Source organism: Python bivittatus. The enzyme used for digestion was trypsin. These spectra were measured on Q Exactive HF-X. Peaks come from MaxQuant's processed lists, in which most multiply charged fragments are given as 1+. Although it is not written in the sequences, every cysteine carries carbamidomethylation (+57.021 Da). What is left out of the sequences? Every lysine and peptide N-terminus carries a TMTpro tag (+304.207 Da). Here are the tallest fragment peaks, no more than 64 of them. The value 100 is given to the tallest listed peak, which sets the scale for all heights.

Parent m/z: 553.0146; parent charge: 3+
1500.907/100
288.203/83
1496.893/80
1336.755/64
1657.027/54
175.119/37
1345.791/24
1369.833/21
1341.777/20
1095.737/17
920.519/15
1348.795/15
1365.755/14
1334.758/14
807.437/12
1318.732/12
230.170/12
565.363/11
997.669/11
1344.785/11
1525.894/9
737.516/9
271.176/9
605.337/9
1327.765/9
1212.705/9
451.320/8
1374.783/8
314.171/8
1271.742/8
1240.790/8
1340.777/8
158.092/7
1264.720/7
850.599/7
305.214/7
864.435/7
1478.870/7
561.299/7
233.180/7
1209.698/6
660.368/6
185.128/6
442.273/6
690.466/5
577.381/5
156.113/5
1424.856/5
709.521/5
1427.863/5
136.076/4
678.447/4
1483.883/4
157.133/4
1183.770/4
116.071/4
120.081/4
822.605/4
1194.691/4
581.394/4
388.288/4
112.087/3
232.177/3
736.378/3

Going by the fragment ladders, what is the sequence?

Neutral mass 1656.022 Da (precursor m/z 553.0146, 3+).

y ions in order from the C-terminus, measured from water plus a proton (19.018):
y1 175.119: +156.101 = R
y2 288.203: +113.084 = L/I
y 561.299: +273.096 = possibly C(+57.02) + L/I, or S + W (order not shown)
y 660.368: +99.069 = V
y 807.437: +147.069 = F
y 920.519: +113.082 = L/I
Spacing between the final y ion and MH+: 736.51 = K(+304.21) with the terminal +304.21

b-ion ladder, read starting at the N-terminus, from a single proton (1.007):
b1 737.516: +736.509 = K(+304.21) with the terminal +304.21
b2 850.599: +113.083 = L/I
b3 997.669: +147.070 = F
b5 1183.770: +186.101 = possibly S + V (order not shown)
b6 1240.790: +57.020 = G
b7 1369.833: +129.043 = E
From the last b ion up to MH+ less water: 269.19 = possibly L/I + R (order not shown)

The complement of y 561.299 lies 87.03 from b 1183.770: S

KIFVSGEIR matches; calculated mass 1656.022 Da. The masses do not tell L from I, so that choice is not read from the ladders.

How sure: high, 99%
Marked peaks: y1 at 175.119; y2 at 288.203; y5 at 561.299; y6 at 660.368; y7 at 807.437; y8 at 920.519; b1 at 737.516; b2 at 850.599; b3 at 997.669; b5 at 1183.770; b6 at 1240.790; b7 at 1369.833; y1-NH3 at 158.092; y2-NH3 at 271.176; a1 at 709.521; a2 at 822.605; p at 1657.027; imm(R-NH3) at 112.087; imm(F) at 120.081; intact tag at 305.214